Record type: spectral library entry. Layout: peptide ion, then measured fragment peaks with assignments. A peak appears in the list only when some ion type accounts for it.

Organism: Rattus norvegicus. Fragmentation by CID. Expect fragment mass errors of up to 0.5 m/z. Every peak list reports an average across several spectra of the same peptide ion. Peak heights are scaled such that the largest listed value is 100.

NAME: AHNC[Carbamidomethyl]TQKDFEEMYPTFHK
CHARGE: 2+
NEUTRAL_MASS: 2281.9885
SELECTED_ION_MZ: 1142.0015
483.3 11 "b4", 611.4 22 "y5-H2O", 629.5 54 "y5", 630.4 14 "y5 iso1", 712.4 16 "b6", 792.5 29 "y6", 840.4 22 "b7", 923.5 20 "y7",
937.4 32 "b8-H2O", 955.4 27 "b8", 956.5 13 "b8 iso1", 1038.2 72 "y16++", 1052.4 27 "y8", 1053.6 11 "y8 iso1", 1069.2 99 "b17++", 1102.4 15 "b9",
1103.5 11 "b9 iso1", 1106.8 16 "y17++", 1231.5 25 "b10", 1328.5 43 "y10", 1329.5 29 "y10 iso1", 1360.5 20 "b11", 1361.6 12 "b11 iso1", 1425.6 11 "y11-H2O",
1443.6 36 "y11", 1444.6 21 "y11 iso1", 1491.5 35 "b12", 1492.6 18 "b12 iso1", 1571.6 16 "y12", 1572.7 11 "y12 iso1", 1636.6 10 "b13-H2O", 1637.7 17 "b13-NH3",
1654.6 100 "b13", 1655.6 69 "b13 iso1"
Match confidence: almost certain, 99%

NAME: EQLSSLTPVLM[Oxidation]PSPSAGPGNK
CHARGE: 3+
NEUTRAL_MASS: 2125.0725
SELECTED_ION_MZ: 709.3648
364.4 8 "y8++", 456.5 43 "y10++", 472.3 8 "y5", 530.0 25 "y11++", 534.8 7 "b10++", 543.3 7 "y6", 586.5 18 "y12++", 599.3 15 "b11-H2O++",
608.5 25 "b11++", 640.3 12 "b6-H2O", 658.3 20 "b6", 659.3 6 "b6 iso1", 684.6 100 "y14++", 691.3 30 "b13-H2O++", 727.5 19 "y8", 728.5 8 "y8 iso1",
735.2 62 "y15++", 741.4 21 "b7-H2O", 759.3 25 "b7", 760.4 8 "b7 iso1", 791.3 13 "y16++", 878.7 15 "y18++", 911.5 83 "y10", 912.5 34 "y10 iso1",
935.2 6 "y19++", 955.4 11 "b9", 1058.5 8 "y11", 1068.5 7 "b10", 1215.6 11 "b11", 1216.6 7 "b11 iso1"
Match confidence: almost certain, 99%

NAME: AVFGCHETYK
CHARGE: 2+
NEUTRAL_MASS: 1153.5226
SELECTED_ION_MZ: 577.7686
411.3 2 "y3", 492.9 100 "y8++", 540.3 3 "y4", 542.5 8 "y9++", 569.0 27 "precursor-H2O++", 615.4 2 "b6", 677.4 4 "y5", 744.2 3 "b7",
745.3 1 "b7 iso1", 780.3 5 "y6", 837.3 17 "y7", 838.4 6 "y7 iso1", 845.2 2 "b8", 984.4 19 "y8", 985.4 8 "y8 iso1", 1008.3 3 "b9"
Match confidence: almost certain, 99%

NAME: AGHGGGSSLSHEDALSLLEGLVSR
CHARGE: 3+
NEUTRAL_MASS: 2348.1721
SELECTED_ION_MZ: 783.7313
531.4 60 "y5", 539.6 16 "b12++", 660.4 55 "y6", 661.5 22 "y6 iso1", 688.9 86 "b15++", 732.6 56 "b16++", 845.6 95 "b18++", 886.6 25 "y8",
909.9 97 "b19++", 938.8 35 "b20++", 973.6 38 "y9", 974.4 22 "y9 iso1", 995.2 77 "b21++", 1042.5 31 "y21++", 1044.8 100 "b22++", 1088.0 45 "b23++"
Match confidence: almost certain, 99%

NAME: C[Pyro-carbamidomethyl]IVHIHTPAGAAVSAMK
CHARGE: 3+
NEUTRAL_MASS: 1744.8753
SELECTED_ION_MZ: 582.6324
372.3 7 "b6++", 422.9 33 "b7++", 436.2 11 "y4", 451.9 100 "y10++", 462.4 22 "b8-H2O++", 493.2 25 "b4", 494.2 5 "b4 iso1", 502.3 20 "y11++",
506.9 27 "b9++", 535.3 30 "y5", 536.4 6 "y5 iso1", 562.0 55 "b11-H2O++ or y12-H2O++", 571.0 55 "y12++ or b11++", 606.3 39 "y6 or b5", 627.4 6 "y13++", 647.0 16 "b13-H2O++",
677.3 10 "y7", 690.5 10 "b14-H2O++", 696.0 7 "y14++", 726.0 14 "b15-H2O++", 734.3 43 "y8", 735.3 13 "y8 iso1", 743.3 17 "b6", 800.4 16 "b16++",
805.4 18 "y9", 806.4 6 "y9 iso1", 844.4 35 "b7", 845.4 11 "b7 iso1"
Match confidence: almost certain, 99%